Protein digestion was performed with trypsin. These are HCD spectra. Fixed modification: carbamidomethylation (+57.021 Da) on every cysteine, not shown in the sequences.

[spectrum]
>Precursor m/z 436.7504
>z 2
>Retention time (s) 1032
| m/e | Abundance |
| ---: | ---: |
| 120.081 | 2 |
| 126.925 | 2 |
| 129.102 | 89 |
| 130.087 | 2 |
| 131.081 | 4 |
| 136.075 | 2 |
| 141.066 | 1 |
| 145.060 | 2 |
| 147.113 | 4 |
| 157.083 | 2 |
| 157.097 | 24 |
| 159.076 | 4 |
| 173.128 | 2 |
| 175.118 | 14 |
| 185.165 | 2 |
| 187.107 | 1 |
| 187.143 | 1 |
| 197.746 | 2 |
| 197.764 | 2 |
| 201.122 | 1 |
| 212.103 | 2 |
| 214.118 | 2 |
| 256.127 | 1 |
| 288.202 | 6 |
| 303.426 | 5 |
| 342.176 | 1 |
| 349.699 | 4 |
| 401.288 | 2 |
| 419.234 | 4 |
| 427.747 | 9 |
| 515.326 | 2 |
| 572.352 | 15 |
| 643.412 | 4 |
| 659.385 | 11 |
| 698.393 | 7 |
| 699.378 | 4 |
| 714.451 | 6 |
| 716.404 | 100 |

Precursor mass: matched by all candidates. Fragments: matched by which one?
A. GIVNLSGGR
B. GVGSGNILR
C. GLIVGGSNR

(B)
Matched b and y ions: 2 for A, 10 for B and 2 for C.

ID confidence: very strong, 99%
Annotated peaks: [(175.118, "y1"), (288.202, "y2"), (401.288, "y3"), (515.326, "y4"), (572.352, "y5"), (659.385, "y6"), (716.404, "y7"), (157.097, "b2"), (214.118, "b3"), (698.393, "b8"), (699.378, "y7-NH3"), (349.699, "y7-H2O^2"), (129.102, "a2"), (427.747, "prec-H2O^2"), (145.060, "internal GS")]